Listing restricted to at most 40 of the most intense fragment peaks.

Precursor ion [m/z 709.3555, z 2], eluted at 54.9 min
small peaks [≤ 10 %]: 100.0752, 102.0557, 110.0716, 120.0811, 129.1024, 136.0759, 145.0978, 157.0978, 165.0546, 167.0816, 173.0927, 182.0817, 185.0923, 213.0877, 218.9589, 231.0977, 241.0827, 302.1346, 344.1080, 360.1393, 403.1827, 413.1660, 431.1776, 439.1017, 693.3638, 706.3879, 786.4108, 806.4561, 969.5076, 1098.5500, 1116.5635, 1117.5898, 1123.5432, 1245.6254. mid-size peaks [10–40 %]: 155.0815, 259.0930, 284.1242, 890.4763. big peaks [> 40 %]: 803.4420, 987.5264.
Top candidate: ATEEPSPPSRALY 99%
PTMs: none
Elemental formula: C62H96N16O22
Error: +5.6 ppm
Matched intensity: 92%
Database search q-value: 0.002
Taxon: Homo sapiens
Precursor neutral mass: 1416.696 Da
Residues the ladder does not order: A1-T2, P8-A11
Explained peaks: 182.0817 = y(1), 706.3879 = y(6), 803.4420 = y(7), 890.4763 = y(8), 987.5264 = y(9), 1116.5635 = y(10), 1245.6254 = y(11), 173.0927 = b(2), 302.1346 = b(3), 431.1776 = b(4), 1123.5432 = b(11), 786.4108 = y(7)-NH3, 969.5076 = y(9)-H2O, 1098.5500 = y(10)-H2O, 155.0815 = b(2)-H2O, 284.1242 = b(3)-H2O, 413.1660 = b(4)-H2O, 145.0978 = a(2), 403.1827 = a(4), 157.0978 = internal-PS-CO, 167.0816 = internal-PS-H2O, 185.0923 = internal-PS, 213.0877 = internal-TE-H2O, 231.0977 = internal-TE, 241.0827 = internal-EE-H2O, 259.0930 = internal-EE, 360.1393 = internal-TEE, 102.0557 = immonium E, 136.0759 = immonium Y

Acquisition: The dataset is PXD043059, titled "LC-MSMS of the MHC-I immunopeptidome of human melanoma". This sample is of Homo sapiens origin. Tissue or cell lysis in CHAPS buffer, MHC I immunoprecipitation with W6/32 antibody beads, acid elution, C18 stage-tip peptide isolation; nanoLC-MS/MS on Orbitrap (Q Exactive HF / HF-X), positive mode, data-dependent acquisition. Conditions of this sample: extract: MHC class I immunoprecipitated peptides. Protease: none.